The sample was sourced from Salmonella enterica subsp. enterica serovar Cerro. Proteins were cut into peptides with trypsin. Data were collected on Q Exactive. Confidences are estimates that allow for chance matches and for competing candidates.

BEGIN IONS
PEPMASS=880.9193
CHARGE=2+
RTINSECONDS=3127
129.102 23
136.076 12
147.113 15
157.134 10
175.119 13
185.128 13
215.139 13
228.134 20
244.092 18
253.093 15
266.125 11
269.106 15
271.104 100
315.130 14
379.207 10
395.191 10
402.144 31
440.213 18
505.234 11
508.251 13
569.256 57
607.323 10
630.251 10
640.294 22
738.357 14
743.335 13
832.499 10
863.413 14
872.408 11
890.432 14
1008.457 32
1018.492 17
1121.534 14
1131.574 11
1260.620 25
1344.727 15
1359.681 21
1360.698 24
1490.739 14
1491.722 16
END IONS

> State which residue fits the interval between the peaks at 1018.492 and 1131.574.
The match is leucine or isoleucine (L/I): gap 113.082, residue mass 113.084.

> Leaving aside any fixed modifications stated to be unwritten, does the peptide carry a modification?
Yes, report cyclisation to pyroglutamate on the N-terminus.

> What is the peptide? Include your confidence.
(pyro)-QTLNEAIHQLEVMHD [99%]

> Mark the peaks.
{"157.134": "int(AI-CO)", "185.128": "int(AI)", "215.139": "int(TL)", "228.134": "int(LN)", "244.092": "int(NE)", "253.093": "y2-H2O", "266.125": "int(HQ)", "269.106": "int(MH)", "271.104": "y2", "315.130": "int(NEA)", "379.207": "int(IHQ)", "402.144": "y3", "440.213": "b4", "508.251": "int(HQLE)", "569.256": "b5", "630.251": "y5", "640.294": "b6", "743.335": "y6", "872.408": "p-NH3 2+", "890.432": "b8", "1008.457": "y8", "1018.492": "b9", "1121.534": "y9", "1131.574": "b10", "1260.620": "b11", "1359.681": "b12", "1490.739": "b13"}

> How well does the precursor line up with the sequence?
We calculate m/z 880.9172, so the error is +2.3 ppm.